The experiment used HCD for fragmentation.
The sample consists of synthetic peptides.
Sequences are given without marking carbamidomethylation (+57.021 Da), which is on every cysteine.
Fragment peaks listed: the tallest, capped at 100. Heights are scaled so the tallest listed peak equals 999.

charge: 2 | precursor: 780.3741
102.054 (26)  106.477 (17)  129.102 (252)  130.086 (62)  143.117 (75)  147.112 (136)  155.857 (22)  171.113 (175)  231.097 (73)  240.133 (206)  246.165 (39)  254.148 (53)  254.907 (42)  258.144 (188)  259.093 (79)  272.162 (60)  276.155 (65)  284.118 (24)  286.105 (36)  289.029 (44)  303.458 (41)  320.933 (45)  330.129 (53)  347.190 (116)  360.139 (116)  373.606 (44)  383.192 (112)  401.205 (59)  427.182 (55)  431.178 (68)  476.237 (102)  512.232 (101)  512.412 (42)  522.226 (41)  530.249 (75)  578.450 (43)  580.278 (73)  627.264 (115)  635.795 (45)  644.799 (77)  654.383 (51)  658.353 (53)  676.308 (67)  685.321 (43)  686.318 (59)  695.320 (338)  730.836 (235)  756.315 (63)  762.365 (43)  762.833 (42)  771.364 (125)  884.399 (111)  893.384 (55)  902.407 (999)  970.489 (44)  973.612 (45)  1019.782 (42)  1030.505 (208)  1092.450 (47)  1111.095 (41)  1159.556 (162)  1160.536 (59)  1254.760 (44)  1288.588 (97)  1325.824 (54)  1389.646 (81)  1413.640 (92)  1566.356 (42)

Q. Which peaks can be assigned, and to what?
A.
  102.054 imm E
  129.102 y1-H2O
  130.086 y1-NH3
  143.117 a2
  147.112 y1
  171.113 b2
  231.097 internal-TE
  254.148 b3-H2O
  258.144 y2-H2O
  259.093 internal-EE
  272.162 b3
  276.155 y2
  330.129 internal-EAE
  347.190 y3
  360.139 internal-TEE
  383.192 b4-H2O
  401.205 b4
  427.182 internal-PEAE
  431.178 internal-ATEE
  476.237 y4
  512.232 b5-H2O
  530.249 b5
  580.278 y10²⁺
  627.264 internal-PEAEEA
  635.795 y11-H2O²⁺
  644.799 y11²⁺
  658.353 b6
  676.308 y6
  686.318 y12-H2O²⁺
  695.320 y12²⁺
  730.836 y13²⁺
  771.364 precursor-H2O²⁺
  884.399 y8-H2O
  902.407 y8
  1030.505 y9
  1159.556 y10
  1288.588 y11
  1389.646 y12
  1413.640 b13

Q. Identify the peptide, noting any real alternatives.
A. VATEEKPEAEEAEK (0.99)

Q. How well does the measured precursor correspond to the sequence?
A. Theoretical m/z = 780.3754, thus error = -1.7 ppm.